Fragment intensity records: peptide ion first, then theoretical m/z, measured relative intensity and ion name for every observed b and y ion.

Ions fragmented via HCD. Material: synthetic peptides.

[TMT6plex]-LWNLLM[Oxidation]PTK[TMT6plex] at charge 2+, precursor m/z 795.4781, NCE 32
[343.254:52] "b1"
[361.209:2] "y4^2"
[376.276:25] "y1"
[474.293:1] "y6^2"
[477.323:4] "y2"
[529.334:22] "b2"
[574.376:100] "y3"
[643.377:35] "b3"
[721.412:20] "y4"
[756.461:45] "b4"
[834.496:15] "y5"
[869.545:57] "b5"
[947.580:5] "y6"
[1016.580:22] "b6"
[1061.623:10] "y7"
[1214.681:4] "b8"
[1247.702:13] "y8"

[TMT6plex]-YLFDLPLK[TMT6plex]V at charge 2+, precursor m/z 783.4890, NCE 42
[393.234:76] "b1"
[475.344:29] "y2"
[506.318:37] "b2"
[588.428:8] "y3"
[653.386:12] "b3"
[685.481:59] "y4"
[724.950:2] "b8^2"
[768.413:100] "b4"
[798.565:20] "y5"
[881.497:16] "b5"
[913.592:5] "y6"
[978.550:3] "b6"
[1060.660:4] "y7"
[1091.634:2] "b7"
[1173.745:2] "y8"

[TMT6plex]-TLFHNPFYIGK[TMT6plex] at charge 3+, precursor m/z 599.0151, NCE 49
[331.218:47] "b1"
[364.718:19] "b4^2"
[376.276:12] "y1"
[421.740:23] "b5^2"
[433.297:58] "y2"
[444.302:85] "b2"
[470.266:4] "b6^2"
[546.381:29] "y3"
[591.370:100] "b3"
[709.445:17] "y4"
[728.429:8] "b4"
[842.472:4] "b5"
[856.513:4] "y5"
[953.566:1] "y6"

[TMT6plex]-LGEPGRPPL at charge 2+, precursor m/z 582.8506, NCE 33
[229.155:18] "y2"
[326.207:95] "y3"
[343.254:27] "b1"
[400.276:7] "b2"
[420.250:100] "b6^2"
[468.777:4] "b7^2"
[482.309:2] "y4"
[517.303:2] "b8^2"
[529.318:66] "b3"
[539.330:1] "y5"
[636.383:48] "y6"
[683.393:4] "b5"
[765.425:2] "y7"
[822.447:39] "y8"
[839.494:12] "b6"
[936.546:3] "b7"

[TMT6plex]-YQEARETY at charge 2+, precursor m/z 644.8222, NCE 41
[182.081:35] "y1"
[283.129:14] "y2"
[393.234:41] "b1"
[439.240:21] "b5^2"
[503.761:4] "b6^2"
[521.292:63] "b2"
[554.285:10] "b7^2"
[568.273:5] "y4"
[639.310:58] "y5"
[650.335:100] "b3"
[721.372:48] "b4"
[768.352:10] "y6"
[896.411:27] "y7"